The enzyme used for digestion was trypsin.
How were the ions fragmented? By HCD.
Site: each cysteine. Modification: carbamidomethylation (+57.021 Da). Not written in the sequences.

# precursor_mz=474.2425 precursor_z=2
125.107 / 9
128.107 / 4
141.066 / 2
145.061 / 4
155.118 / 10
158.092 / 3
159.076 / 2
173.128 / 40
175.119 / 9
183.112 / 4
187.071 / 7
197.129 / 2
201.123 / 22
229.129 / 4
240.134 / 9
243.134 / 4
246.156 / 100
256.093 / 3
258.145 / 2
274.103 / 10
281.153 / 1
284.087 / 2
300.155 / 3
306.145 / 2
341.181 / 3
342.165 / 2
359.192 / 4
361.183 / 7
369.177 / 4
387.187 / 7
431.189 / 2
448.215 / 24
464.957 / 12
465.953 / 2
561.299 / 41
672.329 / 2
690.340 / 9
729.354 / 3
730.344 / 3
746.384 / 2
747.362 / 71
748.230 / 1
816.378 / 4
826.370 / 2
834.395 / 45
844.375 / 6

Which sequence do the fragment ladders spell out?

In neutral form, the 2+ precursor at m/z 474.2425 has a mass of 946.470 Da.

Stepping through the y ions from the C-terminus, beginning from water plus a proton (19.018):
y1 175.119: +156.101 = R
y2 246.156: +71.037 = A
y3 361.183: +115.027 = D
y4 448.215: +87.032 = S
y5 561.299: +113.084 = L/I
y6 690.340: +129.041 = a mass that would fit E
y7 747.362: +57.022 = G
y8 834.395: +87.033 = S
How far from the last y ion to MH+? 113.08 = L/I

From the N-terminus, the b series, with one proton (1.007) as its origin:
b2 201.123: +200.116 = tentatively L/I + S, or T + V, order unknown
b3 258.145: +57.022 = G
b4 387.187: +129.042 = a mass that would fit E

The steps fix LSG[129.042 Da]LSDAR, where a mass stands for residues that they leave open. L is written for L/I.

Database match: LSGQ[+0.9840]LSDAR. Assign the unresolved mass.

129.042 = Q[+0.9840] (calculated 129.043)
Calculated mass 946.472 Da; observed 946.470 Da.

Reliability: 99%
Matched peaks:
145.06,int(SG)
158.09,y1-NH3
159.08,int(GQ[+0.9840]-CO)
173.13,a2
175.12,y1
183.11,b2-H2O
187.07,int(GQ[+0.9840])
201.12,b2
229.13,y2-NH3
240.13,b3-H2O
243.13,int(Q[+0.9840]L)
246.16,y2
256.09,int(SGQ[+0.9840]-H2O)
258.15,b3
274.10,int(SGQ[+0.9840])
281.15,y5^2
300.16,int(GQ[+0.9840]L)
359.19,a4
361.18,y3
369.18,b4-H2O
387.19,b4
431.19,y4-NH3
448.22,y4
561.30,y5
672.33,y6-H2O
690.34,y6
729.35,y7-H2O
747.36,y7
816.38,y8-H2O
834.40,y8